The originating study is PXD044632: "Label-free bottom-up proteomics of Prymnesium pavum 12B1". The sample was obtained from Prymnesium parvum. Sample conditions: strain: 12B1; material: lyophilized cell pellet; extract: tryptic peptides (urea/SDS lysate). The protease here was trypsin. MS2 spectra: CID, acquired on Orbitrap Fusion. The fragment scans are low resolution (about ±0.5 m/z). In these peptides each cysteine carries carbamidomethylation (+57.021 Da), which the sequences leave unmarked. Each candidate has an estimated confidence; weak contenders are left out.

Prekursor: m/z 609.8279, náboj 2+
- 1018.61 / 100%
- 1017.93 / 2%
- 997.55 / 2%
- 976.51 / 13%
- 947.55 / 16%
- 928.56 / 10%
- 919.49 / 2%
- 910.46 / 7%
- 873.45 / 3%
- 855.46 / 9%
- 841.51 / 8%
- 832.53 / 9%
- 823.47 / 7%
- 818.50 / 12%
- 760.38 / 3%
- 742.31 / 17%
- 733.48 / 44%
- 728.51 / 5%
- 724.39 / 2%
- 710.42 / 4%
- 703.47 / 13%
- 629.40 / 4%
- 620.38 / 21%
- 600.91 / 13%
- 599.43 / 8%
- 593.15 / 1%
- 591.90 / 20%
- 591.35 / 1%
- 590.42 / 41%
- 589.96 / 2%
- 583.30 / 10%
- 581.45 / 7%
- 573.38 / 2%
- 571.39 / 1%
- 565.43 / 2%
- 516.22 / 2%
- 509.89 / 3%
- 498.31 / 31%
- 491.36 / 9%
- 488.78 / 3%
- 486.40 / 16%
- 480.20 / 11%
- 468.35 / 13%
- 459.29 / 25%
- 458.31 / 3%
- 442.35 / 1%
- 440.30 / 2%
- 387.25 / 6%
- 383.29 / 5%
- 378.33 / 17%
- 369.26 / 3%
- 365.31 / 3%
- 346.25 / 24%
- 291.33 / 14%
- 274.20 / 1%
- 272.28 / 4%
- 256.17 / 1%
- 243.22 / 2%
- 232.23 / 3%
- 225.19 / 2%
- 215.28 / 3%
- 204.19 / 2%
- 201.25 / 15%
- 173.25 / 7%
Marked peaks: 204.19: y2+ +GK, 291.33: y3+ +S, 378.33: y4+ +S, 491.36: y5+ +I, 620.38: y6+ +E, 733.48: y7+ +I, 832.53: y8+ +V, 947.55: y9+ +D, 1018.61: y10+ +A, 509.89: y10++, 201.25: b2+ +TV, 272.28: b3+ +A, 387.25: b4+ +D, 486.40: b5+ +V, 599.43: b6+ +I, 728.51: b7+ +E, 841.51: b8+ +I, 928.56: b9+ +S, 369.26: b4-H2O+, 468.35: b5-H2O+, 581.45: b6-H2O+, 710.42: b7-H2O+, 823.47: b8-H2O+, 910.46: b9-H2O+, 997.55: b10-H2O+, 173.25: a2+, 458.31: a5+, 600.91: prec-H2O++
Leading candidate: TVADVIEISSGK
Match confidence: 0.99
Precursor mass error: -7.4 ppm
Intensity explained: 57%
Bonds covered: 9 of 11
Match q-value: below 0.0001
Protein: Plasma membrane ATPase (AB1Y20_014485, A0AB34IDV0)
Location: 408-419
Neutral mass: 1217.641 Da
Order not fixed by the main ion series: T1-V2, G11-K12